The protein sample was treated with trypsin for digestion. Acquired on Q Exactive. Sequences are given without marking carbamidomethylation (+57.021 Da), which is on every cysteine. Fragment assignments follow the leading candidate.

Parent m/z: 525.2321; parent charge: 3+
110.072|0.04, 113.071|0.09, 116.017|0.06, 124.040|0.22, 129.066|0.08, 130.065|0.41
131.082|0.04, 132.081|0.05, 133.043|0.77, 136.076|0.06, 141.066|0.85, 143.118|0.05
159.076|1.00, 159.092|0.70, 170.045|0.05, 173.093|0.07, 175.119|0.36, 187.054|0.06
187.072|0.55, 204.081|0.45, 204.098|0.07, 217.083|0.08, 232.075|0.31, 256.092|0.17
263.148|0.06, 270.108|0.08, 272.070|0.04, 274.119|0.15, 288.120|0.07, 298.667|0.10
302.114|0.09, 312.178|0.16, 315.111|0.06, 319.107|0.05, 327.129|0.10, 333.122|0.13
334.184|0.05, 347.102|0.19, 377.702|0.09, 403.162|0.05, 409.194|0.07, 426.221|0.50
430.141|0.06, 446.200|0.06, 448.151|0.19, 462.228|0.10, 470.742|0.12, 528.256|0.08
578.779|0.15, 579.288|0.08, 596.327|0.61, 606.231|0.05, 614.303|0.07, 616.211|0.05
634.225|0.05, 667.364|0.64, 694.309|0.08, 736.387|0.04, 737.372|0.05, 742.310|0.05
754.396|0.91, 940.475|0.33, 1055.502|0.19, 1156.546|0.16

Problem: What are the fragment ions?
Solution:
110.072  imm H
133.043  imm C(cam)
159.076  a2
159.092  imm W
173.093  internal-AT
175.119  y1
187.072  b2
204.081  internal-CA-CO
217.083  internal-TD
232.075  internal-CA
263.148  y4^2
270.108  internal-ATD-H2O
274.119  internal-WS
288.120  internal-ATD
298.667  y5^2
302.114  internal-DW
312.178  y2
315.111  internal-CAT-H2O
319.107  a3
333.122  internal-CAT
334.184  y6^2
347.102  b3
377.702  y7^2
403.162  internal-TDW
409.194  y3-NH3
426.221  y3
448.151  internal-CATD
462.228  y8-NH3^2
470.742  y8^2
528.256  y9^2
578.779  y10^2
596.327  y5
614.303  y11^2
667.364  y6
694.309  y12^2
736.387  y7-H2O
737.372  y7-NH3
754.396  y7
940.475  y8
1055.502  y9
1156.546  y10

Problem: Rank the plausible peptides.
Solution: GECATDWSAAVNHR
P(correct): 0.99
Runners-up: none close

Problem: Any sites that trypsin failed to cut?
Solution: Zero.

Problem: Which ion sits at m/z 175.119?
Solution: At m/z 175.119: y1, corresponding to the last residue (R), charge 1+.

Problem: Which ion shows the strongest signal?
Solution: Identity of m/z 159.076: a2 - the first 2 residues (GE), charge 1+, minus CO.

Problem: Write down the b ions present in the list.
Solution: b2 and b3.